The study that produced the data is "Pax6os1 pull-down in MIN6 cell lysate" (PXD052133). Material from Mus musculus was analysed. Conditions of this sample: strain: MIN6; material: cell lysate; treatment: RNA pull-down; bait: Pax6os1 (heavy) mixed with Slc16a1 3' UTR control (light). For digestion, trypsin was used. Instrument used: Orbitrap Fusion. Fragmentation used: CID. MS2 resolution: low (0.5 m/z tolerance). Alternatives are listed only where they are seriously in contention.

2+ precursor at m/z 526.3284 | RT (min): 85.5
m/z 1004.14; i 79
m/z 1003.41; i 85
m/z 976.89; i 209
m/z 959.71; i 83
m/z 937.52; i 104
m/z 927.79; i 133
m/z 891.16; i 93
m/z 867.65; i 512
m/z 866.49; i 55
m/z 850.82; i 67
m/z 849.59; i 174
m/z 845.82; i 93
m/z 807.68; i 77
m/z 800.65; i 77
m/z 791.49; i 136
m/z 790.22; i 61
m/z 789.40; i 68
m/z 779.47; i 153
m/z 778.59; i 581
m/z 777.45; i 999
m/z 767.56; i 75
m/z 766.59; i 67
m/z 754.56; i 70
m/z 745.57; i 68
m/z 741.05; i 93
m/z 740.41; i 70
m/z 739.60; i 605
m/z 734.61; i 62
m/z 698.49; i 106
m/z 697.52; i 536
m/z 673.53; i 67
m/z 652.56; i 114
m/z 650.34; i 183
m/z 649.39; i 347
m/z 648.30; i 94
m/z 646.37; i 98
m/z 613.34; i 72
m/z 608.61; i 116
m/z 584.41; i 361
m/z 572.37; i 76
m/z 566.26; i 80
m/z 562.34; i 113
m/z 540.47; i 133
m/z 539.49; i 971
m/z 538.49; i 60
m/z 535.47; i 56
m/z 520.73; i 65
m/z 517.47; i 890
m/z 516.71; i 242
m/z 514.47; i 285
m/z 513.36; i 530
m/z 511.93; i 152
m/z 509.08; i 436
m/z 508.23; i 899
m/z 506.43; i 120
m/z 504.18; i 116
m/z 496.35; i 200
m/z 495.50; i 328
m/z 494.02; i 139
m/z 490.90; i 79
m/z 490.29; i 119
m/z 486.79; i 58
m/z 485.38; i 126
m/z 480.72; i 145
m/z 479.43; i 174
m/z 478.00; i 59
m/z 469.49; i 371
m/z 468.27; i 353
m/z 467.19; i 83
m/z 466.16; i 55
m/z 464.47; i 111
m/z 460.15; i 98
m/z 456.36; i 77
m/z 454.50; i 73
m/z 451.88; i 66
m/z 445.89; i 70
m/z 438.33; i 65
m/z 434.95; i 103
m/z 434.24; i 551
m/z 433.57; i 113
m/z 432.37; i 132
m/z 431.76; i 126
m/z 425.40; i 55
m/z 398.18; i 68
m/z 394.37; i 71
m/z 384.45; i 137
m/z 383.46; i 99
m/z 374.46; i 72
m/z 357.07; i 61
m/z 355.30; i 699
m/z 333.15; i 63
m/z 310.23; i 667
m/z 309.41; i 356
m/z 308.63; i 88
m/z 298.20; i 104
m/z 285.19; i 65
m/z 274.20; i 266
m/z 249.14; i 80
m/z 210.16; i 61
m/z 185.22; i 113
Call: ALQSLALGLR(+10.01) (99%)
Elemental formula: C40[13C]6H84N10[15N]4O13
Backbone bonds with an ion: 8 of 9
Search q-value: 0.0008
Order taken from the database: L9-R10
Assignments: 185.22 = y1 or b2, 285.19 = a3, 298.20 = y2, 355.30 = y3, 434.24 = y8^2, 468.27 = y4, 485.38 = a5, 490.90 = y9^2, 513.36 = b5, 517.47 = p-18^2, 539.49 = y5, 540.47 = y5+i, 584.41 = b6, 652.56 = y6, 697.52 = b7, 698.49 = b7+i, 739.60 = y7, 740.41 = y7+i, 754.56 = b8, 849.59 = b9-18 or y8-18, 867.65 = y8